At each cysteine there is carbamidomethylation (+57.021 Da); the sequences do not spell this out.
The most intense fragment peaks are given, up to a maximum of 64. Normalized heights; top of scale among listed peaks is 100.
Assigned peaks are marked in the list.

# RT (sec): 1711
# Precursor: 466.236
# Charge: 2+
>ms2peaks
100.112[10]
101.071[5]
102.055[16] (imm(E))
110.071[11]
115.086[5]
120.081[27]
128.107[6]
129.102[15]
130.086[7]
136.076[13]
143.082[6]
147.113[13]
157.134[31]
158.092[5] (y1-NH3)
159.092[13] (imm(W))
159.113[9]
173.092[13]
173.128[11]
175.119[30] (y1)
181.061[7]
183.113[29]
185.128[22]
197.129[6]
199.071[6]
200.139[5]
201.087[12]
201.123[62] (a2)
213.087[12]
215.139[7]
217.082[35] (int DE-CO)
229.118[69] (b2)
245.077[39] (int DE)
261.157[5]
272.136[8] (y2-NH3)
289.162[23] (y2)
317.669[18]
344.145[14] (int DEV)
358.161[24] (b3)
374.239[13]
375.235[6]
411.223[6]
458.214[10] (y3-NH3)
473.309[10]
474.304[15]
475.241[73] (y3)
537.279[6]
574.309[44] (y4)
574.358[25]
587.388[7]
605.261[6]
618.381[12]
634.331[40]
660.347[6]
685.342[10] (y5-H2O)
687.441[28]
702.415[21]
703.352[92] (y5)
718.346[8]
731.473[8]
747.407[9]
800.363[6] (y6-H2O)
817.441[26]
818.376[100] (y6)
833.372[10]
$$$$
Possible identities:
1. LDEVWNR (confident, 99%)
PTMs: none
Chemical formula: C41H62N12O13
Share of listed intensity explained: 54%
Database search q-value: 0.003
Neutral mass: 930.457 Da
Stretches of unproven order: none

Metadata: Digestion protease: trypsin. Instrument used: Orbitrap Exploris 480. Fragmentation used: HCD.